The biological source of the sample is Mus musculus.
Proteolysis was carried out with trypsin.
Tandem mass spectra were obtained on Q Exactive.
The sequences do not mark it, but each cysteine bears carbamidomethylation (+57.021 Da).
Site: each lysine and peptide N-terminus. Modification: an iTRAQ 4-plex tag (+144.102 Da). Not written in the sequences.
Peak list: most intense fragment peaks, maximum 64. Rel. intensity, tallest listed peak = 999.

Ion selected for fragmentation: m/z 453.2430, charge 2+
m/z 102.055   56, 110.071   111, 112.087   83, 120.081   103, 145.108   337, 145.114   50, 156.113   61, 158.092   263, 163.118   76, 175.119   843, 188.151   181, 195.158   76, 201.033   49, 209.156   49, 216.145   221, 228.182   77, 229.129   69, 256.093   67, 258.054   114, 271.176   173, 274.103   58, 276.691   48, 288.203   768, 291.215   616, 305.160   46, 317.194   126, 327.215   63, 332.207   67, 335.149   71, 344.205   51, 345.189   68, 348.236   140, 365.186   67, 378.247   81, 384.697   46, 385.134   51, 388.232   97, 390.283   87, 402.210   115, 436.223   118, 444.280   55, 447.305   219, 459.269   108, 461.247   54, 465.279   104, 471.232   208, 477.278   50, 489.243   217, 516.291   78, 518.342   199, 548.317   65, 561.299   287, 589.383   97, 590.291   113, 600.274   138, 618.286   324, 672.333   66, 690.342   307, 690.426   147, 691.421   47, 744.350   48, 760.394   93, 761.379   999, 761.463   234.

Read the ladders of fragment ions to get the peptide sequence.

With a charge of 2+, the precursor at m/z 453.2430 amounts to 904.471 Da as a neutral molecule.

In the y series, reading runs from the C-terminus and begins at water plus a proton (19.018):
y1 175.119: +156.101 = R
y2 288.203: +113.084 = L/I
y(n) 561.299: +273.096 = a gap that could be C(+57.02) + L/I, or S + W
y(n) 690.342: +129.043 = E
Taking the last y ion from MH+ leaves 215.14 = A with the terminal +144.10

b ladder, starting at 1.007 for a proton, read from the N-terminus:
b1 216.145: +215.138 = A with the terminal +144.10
b2 345.189: +129.044 = E
b3 402.210: +57.021 = G
b4 489.243: +87.033 = S
b5 618.286: +129.043 = E
Last b -> MH+ - H2O (whole peptide): 269.18 = a gap that could be L/I + R

matched_peptide = AEGSEIR; calculated_mass = 904.474 Da. Telling L from I takes more than these masses.

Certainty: secure
Marked peaks: 175.119 y1, 288.203 y2, 561.299 y5, 690.342 y6, 216.145 b1, 345.189 b2, 402.210 b3, 489.243 b4, 618.286 b5, 158.092 y1-NH3, 271.176 y2-NH3, 672.333 y6-H2O, 471.232 b4-H2O, 600.274 b5-H2O, 188.151 a1, 317.194 a2, 461.247 a4, 590.291 a5, 256.093 int. EGS-H2O, 274.103 int. EGS, 102.055 immonium E, 112.087 immonium R-NH3, 145.108 whole tag